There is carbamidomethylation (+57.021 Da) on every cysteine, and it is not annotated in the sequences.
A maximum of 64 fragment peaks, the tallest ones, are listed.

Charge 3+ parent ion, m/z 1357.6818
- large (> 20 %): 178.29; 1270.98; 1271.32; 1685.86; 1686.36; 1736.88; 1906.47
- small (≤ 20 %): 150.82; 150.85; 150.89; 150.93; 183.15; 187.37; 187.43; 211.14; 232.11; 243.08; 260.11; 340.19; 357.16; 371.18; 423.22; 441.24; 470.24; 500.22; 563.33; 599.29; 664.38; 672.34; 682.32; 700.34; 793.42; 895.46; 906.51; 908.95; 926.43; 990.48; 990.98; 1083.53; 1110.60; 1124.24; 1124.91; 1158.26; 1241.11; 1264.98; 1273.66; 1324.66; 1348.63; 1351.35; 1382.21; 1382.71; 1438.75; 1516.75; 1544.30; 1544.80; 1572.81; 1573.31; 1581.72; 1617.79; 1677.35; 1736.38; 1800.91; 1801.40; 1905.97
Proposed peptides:
#1 VCPIETPEGPNIGLINSLSVYAQTNEYGFLETPYRK at M+1 - 0.75
#2 VCPIETPEGPN[+0.9840]IGLINSLSVYAQTNEYGFLETPYRK - 0.10
#3 something unlisted - 0.15
From protein: DNA-directed RNA polymerase subunit beta (rpoB, P0A8V4) | Position in protein: 558-593 | Neutral mass: 4070.024 Da (M+1 peak)
Assignments (first sequence): 563.33 y4, 664.38 y5, 793.42 y6, 906.51 y7, 1110.60 y9, 1273.66 y10, 1516.75 y12, 1617.79 y13, 908.95 y15++, 990.48 y16++, 1083.53 y18++, 1382.21 y24++, 1438.75 y25++, 1544.30 y27++, 1572.81 y28++, 1685.86 y30++, 1736.38 y31++, 1800.91 y32++, 1905.97 y34++, 1270.98 y34+++, 260.11 b2, 357.16 b3, 470.24 b4, 599.29 b5, 700.34 b6, 926.43 b8, 1677.35 y30-NH3++, 682.32 b6-H2O, 232.11 a2, 672.34 a6, 1351.35 p-H2O+++, 340.19 int(PIE), 371.18 int(CPI), 441.24 int(PIET), 500.22 int(CPIE), 990.98 y16++ isotope, 1271.32 y34+++ isotope, 1382.71 y24++ isotope, 1544.80 y27++ isotope, 1573.31 y28++ isotope, 1686.36 y30++ isotope, 1736.88 y31++ isotope, 1801.40 y32++ isotope, 1906.47 y34++ isotope

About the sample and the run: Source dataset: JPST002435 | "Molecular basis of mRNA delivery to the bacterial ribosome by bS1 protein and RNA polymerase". The sample analysed here came from Escherichia coli. Recorded for this sample: fraction: peptide SEC fraction 8. Protease for the digest: trypsin. Which instrument and fragmentation? Orbitrap Fusion Lumos and HCD.